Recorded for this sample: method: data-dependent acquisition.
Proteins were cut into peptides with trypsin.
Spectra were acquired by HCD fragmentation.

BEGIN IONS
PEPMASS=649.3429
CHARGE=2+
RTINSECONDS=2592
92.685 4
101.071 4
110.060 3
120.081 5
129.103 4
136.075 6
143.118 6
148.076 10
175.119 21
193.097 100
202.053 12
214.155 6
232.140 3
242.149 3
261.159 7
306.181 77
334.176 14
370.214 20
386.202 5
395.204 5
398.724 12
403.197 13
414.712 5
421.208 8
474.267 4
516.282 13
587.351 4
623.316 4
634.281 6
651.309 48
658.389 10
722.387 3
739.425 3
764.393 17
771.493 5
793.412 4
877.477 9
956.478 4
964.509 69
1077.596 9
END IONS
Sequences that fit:
* (+57.02)-YLSLLPYTDR (85%)
Bond coverage: 6 of 9 | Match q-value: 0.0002 | Neutral mass: 1296.671 Da | Order taken from the database: P6-D9
Fragment annotation:
m/z 136.075: immonium Y
m/z 175.119: y1+
m/z 193.097: a1+
m/z 306.181: a2+
m/z 334.176: b2+
m/z 403.197: b3-H2O+
m/z 421.208: b3+
m/z 516.282: b4-H2O+
m/z 634.281: y5-NH3+
m/z 651.309: y5+
m/z 764.393: y6+
m/z 877.477: y7+
m/z 964.509: y8+
m/z 1077.596: y9+